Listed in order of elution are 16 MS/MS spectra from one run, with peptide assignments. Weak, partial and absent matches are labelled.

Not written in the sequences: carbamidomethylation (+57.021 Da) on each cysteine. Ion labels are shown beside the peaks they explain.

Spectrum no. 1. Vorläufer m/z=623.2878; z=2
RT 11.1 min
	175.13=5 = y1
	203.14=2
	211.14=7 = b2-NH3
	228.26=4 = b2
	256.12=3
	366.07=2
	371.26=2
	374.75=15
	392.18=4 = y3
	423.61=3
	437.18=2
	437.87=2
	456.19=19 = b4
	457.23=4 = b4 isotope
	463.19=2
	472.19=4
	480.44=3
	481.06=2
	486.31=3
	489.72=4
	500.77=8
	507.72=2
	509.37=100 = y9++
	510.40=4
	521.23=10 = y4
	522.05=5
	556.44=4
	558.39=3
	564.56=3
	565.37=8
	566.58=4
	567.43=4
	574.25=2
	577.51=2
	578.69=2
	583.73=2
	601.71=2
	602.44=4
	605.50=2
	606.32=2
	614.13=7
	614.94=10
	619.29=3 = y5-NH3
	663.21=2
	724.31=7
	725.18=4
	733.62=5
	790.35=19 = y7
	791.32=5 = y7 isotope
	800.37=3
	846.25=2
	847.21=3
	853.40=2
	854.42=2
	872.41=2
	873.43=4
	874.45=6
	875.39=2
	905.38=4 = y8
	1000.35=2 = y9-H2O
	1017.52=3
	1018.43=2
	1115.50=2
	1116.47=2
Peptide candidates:
1) ARIN[Deamidated]GPDECGR (secure, 99%)
Modified residues: deamidation on N4; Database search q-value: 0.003; Order not shown by the fragments: A1-R2, G5-D7, C9-G10

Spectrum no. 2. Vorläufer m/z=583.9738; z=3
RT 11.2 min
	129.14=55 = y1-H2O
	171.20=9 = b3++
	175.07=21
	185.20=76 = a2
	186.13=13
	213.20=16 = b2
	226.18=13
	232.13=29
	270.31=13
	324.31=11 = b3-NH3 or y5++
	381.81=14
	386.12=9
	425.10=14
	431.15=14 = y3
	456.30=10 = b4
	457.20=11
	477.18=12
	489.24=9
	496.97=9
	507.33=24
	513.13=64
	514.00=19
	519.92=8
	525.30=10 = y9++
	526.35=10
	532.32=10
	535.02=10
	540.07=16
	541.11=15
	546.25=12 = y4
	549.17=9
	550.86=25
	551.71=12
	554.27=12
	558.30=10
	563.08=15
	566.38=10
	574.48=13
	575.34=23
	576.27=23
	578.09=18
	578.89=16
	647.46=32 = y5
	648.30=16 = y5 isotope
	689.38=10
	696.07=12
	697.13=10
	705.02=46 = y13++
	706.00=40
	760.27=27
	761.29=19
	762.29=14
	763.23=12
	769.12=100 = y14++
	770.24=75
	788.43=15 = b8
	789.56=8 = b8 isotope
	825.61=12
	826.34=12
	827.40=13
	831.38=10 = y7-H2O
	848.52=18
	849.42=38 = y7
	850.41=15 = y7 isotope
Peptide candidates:
1) VIKDTSGSISN[Deamidated]TDRQK (probable, 90%)
Modified residues: deamidation on N11; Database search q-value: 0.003; Order not shown by the fragments: V1-I2, T5-G7, S10-N11, R14-K16

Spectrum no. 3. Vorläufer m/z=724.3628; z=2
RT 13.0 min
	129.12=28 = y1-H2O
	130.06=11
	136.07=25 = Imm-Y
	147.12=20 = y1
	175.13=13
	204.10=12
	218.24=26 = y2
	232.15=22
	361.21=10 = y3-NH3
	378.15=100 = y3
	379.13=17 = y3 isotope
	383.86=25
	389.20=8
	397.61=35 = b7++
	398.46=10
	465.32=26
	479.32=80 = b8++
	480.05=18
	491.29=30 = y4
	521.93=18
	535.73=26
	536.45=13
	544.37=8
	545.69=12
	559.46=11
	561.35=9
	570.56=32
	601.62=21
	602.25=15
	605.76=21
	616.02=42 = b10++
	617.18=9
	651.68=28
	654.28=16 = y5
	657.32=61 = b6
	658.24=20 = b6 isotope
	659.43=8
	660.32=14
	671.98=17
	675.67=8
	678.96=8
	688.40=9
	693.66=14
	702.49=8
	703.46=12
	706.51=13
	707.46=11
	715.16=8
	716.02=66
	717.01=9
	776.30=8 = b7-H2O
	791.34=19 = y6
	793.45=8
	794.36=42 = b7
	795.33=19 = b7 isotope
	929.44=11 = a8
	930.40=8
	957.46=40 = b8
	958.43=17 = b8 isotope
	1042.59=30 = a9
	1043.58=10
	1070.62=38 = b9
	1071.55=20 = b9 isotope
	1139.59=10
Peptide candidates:
1) LGQRSDHYICAK (secure, 99%)
Modified residues: only the fixed ones; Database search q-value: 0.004; From protein: Beta-defensin 1 (DEFB1, Q6R953); Taxon: Sus scrofa; Specificity: one end was not made by the enzyme; Order not shown by the fragments: L1-D6

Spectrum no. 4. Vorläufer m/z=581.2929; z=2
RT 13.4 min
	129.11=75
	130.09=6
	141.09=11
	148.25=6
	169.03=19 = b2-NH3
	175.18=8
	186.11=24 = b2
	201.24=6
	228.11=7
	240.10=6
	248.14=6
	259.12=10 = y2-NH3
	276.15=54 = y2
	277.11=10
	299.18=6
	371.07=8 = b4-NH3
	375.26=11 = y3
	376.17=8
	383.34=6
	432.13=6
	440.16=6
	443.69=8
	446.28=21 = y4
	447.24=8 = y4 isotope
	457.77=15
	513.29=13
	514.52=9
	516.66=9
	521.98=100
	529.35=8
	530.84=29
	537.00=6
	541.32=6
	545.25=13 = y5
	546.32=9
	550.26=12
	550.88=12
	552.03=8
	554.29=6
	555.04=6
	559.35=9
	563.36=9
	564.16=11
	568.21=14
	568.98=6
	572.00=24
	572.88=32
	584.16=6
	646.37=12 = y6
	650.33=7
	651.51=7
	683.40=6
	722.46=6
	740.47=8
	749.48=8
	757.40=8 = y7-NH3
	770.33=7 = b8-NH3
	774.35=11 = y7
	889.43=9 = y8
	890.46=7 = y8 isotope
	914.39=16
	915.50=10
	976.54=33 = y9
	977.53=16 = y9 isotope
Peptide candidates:
1) ANSDQTVAVKE (secure, 99%)
Modified residues: none; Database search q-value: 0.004; From protein: Brain abundant membrane attached signal protein 1 (BASP1, A0A8D0PSH7); Taxon: Sus scrofa; Specificity: one end was not made by the enzyme; Order not shown by the fragments: A1-N2, K10-E11

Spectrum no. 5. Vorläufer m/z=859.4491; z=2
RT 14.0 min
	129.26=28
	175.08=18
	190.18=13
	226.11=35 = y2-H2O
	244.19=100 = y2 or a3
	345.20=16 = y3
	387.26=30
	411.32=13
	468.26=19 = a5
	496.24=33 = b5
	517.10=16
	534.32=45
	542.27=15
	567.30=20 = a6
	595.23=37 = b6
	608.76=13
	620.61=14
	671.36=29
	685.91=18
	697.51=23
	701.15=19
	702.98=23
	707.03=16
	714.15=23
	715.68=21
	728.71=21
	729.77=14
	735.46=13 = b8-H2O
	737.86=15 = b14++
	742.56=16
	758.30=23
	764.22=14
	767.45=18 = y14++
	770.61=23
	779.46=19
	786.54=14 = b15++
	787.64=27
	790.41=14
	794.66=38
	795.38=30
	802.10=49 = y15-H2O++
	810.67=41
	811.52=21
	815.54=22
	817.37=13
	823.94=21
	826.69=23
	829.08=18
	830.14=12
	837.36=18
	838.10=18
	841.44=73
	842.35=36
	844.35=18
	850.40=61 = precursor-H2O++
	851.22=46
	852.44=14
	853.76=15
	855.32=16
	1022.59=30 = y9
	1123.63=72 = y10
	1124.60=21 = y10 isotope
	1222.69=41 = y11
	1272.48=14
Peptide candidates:
1) PSSSHVTGYRVTTTPK (secure, 99%)
Modified residues: none; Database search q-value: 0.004; Specificity: one end was not made by the enzyme; Order not shown by the fragments: P1-S2, S3-H5, G8-T13

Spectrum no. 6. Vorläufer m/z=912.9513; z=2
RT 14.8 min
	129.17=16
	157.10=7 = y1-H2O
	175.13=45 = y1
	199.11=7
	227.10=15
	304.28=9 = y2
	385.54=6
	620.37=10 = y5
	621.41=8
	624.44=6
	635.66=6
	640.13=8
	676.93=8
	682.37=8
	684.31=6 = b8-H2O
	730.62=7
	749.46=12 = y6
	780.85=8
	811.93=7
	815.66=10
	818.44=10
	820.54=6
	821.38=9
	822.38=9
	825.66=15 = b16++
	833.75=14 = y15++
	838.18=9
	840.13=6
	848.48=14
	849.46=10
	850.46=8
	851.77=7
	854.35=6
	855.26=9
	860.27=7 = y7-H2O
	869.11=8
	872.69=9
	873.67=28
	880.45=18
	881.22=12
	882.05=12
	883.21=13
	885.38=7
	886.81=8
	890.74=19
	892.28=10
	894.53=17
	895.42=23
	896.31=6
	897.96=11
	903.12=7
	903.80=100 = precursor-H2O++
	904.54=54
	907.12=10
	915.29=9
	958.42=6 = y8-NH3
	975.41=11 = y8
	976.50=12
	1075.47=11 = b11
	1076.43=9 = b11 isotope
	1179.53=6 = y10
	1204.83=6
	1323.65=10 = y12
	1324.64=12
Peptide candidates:
1) ASSRVSGGFPEETSKER picked at isotope +1 (secure, 99%)
Modified residues: none; Order not shown by the fragments: A1-S2, S3-V5, S6-G7, G8-F9, P10-E11, T13-K15

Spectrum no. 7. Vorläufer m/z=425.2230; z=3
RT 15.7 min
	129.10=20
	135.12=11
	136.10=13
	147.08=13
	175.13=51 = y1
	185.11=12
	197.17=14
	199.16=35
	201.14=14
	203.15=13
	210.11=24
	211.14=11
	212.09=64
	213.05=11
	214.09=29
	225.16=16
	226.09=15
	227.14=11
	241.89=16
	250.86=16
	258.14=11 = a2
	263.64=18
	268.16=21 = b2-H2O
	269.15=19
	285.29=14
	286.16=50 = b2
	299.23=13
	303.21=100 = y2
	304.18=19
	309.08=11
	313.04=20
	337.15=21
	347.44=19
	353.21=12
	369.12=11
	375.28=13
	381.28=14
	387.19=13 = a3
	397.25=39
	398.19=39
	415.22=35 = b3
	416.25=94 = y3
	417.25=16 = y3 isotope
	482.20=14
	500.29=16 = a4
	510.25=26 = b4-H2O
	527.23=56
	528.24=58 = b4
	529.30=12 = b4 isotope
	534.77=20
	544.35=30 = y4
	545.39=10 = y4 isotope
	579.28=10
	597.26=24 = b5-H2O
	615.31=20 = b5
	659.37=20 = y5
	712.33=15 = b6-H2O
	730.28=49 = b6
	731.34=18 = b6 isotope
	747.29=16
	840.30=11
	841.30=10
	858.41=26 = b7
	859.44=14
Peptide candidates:
1) ERELSDQIQR (secure, 99%)
Modified residues: none; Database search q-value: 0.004; Specificity: one end was not made by the enzyme; Order not shown by the fragments: E1-R2

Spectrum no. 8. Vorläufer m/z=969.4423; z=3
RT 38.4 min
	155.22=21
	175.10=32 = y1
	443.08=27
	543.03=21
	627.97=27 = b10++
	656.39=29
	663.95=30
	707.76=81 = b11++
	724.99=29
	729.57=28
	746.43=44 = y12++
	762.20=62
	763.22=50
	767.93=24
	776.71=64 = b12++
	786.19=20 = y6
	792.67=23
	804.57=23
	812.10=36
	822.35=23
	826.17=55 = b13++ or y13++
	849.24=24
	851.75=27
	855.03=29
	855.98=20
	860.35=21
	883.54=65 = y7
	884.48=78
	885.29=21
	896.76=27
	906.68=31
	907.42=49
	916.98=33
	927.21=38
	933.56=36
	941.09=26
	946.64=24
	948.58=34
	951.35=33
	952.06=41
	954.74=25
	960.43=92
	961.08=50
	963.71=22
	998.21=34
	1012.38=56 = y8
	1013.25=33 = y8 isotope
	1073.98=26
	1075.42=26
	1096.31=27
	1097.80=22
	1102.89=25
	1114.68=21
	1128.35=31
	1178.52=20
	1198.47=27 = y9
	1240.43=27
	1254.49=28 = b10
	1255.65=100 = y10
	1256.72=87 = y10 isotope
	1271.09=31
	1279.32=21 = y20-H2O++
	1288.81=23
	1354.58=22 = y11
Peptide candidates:
1) GICNNQRNCHCHVGWEPPLCLQR picked at isotope +1 (probable, 90%)
Modified residues: only the fixed ones; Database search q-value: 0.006; From protein: Uncharacterized protein (A0A8D0I983); Taxon: Sus scrofa; Order not shown by the fragments: G1-H10, P18-Q22

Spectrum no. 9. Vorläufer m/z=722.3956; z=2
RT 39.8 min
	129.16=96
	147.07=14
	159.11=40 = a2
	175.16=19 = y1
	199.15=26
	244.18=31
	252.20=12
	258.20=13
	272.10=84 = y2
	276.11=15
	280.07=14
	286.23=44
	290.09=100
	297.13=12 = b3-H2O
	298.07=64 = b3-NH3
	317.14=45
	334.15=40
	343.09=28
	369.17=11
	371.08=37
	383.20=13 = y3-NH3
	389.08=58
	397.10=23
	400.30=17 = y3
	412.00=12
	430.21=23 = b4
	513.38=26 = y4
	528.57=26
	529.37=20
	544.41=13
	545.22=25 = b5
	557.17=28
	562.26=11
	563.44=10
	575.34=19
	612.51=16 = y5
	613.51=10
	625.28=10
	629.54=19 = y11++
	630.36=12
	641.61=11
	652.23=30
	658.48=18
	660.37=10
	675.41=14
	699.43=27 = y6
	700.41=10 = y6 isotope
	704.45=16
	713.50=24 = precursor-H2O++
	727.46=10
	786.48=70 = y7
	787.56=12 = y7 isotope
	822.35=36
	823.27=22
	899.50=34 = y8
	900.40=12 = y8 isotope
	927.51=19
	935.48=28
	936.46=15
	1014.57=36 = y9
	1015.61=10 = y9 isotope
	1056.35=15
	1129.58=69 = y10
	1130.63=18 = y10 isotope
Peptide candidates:
1) [Formyl]-SAKDDLSSVLKPR (uncertain, 50%)
2) S[Formyl]AKDDLSSVLKPR (outside chance, 20%)
3) SAK[Formyl]DDLSSVLKPR (outside chance, 15%)

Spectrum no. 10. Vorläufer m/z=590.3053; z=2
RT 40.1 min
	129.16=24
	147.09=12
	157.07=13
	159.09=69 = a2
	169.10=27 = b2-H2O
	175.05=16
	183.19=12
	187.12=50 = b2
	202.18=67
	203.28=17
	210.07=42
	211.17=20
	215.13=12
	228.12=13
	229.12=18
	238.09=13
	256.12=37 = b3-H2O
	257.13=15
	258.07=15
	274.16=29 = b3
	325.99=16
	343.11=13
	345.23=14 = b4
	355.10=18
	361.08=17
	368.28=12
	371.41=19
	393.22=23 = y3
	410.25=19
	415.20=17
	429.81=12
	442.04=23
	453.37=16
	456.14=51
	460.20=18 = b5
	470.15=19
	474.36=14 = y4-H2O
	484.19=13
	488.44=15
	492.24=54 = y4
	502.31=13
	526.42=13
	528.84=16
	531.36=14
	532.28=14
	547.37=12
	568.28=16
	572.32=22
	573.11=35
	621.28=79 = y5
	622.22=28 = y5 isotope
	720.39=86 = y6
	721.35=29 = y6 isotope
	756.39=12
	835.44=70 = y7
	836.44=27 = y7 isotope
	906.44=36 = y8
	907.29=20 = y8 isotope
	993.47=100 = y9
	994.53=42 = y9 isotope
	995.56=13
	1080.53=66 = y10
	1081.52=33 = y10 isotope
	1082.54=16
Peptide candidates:
1) VSSADVEVARF (secure, 99%)
Modified residues: none; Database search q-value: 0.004; Specificity: one end was not made by the enzyme; Order not shown by the fragments: A9-F11

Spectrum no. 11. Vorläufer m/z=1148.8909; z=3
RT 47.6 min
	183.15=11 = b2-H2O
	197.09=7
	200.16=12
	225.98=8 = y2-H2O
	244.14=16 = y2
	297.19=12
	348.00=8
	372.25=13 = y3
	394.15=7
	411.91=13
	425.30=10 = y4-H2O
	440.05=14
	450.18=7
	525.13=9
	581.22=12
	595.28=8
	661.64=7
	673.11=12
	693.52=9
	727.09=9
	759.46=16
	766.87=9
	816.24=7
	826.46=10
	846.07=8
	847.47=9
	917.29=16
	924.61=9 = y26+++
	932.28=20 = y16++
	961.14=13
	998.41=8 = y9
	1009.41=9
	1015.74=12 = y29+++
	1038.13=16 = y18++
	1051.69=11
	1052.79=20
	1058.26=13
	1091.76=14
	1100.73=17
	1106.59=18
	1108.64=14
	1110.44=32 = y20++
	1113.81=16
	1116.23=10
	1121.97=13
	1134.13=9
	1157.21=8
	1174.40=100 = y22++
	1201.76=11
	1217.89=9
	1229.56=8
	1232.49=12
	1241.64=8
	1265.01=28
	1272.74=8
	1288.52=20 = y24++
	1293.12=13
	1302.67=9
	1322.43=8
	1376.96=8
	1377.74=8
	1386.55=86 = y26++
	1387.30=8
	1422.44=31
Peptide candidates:
1) LSAQDSAPVLN[Deamidated]GASGPDSEDYSPWAERKAAQPK picked at isotope +1 (probable, 90%)
Modified residues: deamidation on N11; Order not shown by the fragments: L1-Q4, D5-A7, P8-V9, L10-N11, G12-A13, S14-G15, P16-D17, S18-W24, A25-A30, P32-K33

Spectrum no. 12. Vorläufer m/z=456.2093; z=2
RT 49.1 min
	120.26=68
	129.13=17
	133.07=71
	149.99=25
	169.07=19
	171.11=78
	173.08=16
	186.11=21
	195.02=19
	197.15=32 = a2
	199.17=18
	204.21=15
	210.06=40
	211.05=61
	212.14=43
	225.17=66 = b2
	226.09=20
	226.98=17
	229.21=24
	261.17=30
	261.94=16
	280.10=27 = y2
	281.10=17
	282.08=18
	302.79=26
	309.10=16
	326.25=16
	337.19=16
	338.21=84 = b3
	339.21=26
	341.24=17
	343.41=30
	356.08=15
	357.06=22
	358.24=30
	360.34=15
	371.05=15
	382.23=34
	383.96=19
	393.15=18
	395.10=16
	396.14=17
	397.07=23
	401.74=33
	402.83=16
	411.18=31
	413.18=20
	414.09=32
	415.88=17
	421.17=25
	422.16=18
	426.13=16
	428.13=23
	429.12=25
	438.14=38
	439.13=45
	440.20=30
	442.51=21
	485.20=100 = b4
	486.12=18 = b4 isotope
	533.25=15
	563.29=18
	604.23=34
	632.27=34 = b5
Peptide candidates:
1) SHLFFCT (probable, 95%)
Modified residues: only the fixed ones; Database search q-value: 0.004; Specificity: one end was not made by the enzyme; Order not shown by the fragments: S1-H2, C6-T7

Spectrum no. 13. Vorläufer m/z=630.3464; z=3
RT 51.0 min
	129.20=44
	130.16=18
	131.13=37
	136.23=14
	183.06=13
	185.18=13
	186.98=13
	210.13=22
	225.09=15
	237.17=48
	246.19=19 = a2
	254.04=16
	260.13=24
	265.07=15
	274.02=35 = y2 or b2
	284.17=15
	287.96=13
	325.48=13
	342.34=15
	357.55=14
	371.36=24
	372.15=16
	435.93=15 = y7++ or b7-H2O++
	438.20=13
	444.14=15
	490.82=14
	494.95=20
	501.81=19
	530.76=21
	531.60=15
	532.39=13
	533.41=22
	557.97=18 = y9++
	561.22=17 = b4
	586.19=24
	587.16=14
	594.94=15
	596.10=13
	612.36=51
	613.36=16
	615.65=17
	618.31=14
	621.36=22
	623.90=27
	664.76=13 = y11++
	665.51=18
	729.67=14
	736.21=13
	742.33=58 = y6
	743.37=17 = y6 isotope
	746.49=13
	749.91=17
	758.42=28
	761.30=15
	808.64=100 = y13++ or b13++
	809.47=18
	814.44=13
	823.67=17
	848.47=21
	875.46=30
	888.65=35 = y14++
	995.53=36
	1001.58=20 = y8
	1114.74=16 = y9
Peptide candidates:
1) LCTWTILMKPDQKVR (secure, 99%)
Modified residues: only the fixed ones; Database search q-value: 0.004; Specificity: one end was not made by the enzyme; Order not shown by the fragments: C2-W4, T5-I6, M8-K9, P10-R15

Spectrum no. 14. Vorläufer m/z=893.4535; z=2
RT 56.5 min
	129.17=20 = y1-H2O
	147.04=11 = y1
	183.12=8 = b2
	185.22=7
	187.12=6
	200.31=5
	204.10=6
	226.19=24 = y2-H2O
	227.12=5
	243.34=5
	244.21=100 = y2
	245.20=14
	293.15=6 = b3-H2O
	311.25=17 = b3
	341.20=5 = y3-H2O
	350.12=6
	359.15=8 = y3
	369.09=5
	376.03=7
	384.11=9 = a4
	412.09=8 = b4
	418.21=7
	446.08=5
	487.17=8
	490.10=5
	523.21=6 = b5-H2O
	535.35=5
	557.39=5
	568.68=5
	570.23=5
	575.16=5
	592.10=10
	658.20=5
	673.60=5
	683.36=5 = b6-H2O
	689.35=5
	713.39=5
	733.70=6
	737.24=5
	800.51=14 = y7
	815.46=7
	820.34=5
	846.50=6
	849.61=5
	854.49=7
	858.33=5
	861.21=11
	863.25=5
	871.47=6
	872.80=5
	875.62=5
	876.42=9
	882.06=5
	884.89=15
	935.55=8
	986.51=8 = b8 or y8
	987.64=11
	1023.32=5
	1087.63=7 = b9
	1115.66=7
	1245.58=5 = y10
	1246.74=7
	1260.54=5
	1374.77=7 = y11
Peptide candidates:
1) [Formyl]-GPKTECVWTLQVDPK (probable, 85%)
Modified residues: formylation on the N-terminus; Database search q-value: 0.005; Order not shown by the fragments: G1-P2, C6-W8, L10-V12

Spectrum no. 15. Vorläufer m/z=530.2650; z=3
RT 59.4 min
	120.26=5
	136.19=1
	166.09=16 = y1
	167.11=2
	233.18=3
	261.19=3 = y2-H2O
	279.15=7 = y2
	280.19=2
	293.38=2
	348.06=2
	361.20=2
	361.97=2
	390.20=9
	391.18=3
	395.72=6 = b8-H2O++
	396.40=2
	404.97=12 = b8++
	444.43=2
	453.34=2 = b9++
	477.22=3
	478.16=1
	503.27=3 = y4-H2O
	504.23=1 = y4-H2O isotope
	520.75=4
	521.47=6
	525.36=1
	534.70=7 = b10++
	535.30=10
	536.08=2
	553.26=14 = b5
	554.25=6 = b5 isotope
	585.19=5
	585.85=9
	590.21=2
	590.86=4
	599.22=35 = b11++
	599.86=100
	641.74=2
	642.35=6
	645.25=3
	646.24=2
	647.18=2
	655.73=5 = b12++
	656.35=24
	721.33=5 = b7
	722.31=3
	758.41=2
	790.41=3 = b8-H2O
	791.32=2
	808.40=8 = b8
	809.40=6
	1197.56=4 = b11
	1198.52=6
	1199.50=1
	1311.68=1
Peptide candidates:
1) RDSGHPASPYEIIF (secure, 99%)
Modified residues: none; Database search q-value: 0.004; Specificity: one end was not made by the enzyme; Order not shown by the fragments: R1-H5, P6-A7

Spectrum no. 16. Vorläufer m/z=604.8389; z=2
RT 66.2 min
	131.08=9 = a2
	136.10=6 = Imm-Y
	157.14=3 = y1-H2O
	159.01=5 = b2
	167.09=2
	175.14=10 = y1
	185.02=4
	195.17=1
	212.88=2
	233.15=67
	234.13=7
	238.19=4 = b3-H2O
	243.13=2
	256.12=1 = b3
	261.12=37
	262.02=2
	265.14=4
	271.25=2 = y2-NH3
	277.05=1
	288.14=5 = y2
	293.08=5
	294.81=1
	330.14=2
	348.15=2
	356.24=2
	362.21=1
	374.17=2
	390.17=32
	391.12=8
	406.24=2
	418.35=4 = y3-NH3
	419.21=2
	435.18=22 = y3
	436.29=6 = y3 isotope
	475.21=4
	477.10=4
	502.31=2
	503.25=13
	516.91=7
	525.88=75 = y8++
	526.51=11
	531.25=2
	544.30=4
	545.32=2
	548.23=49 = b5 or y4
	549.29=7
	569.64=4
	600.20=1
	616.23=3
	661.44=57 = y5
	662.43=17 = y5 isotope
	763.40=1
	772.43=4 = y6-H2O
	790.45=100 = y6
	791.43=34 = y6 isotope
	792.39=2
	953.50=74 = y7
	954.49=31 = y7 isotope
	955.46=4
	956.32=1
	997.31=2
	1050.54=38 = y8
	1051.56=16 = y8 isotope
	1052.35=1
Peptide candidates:
1) ASPYEIIFLR (secure, 99%)
Modified residues: none; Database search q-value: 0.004; Specificity: one end was not made by the enzyme; Order not shown by the fragments: A1-S2

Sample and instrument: Material from Sus scrofa domesticus was analysed. Extracellular vesicles isolated by differential ultracentrifugation and 0.22 µm filtration; lysed in 8 M urea, trypsin digested; nano-LC C18 75 min gradient on UltiMate 3000 coupled to Orbitrap Fusion Lumos, positive mode, data-dependent acquisition. Digestion was done with trypsin. Fragmentation by HCD. Expect fragment mass errors of up to 0.5 m/z.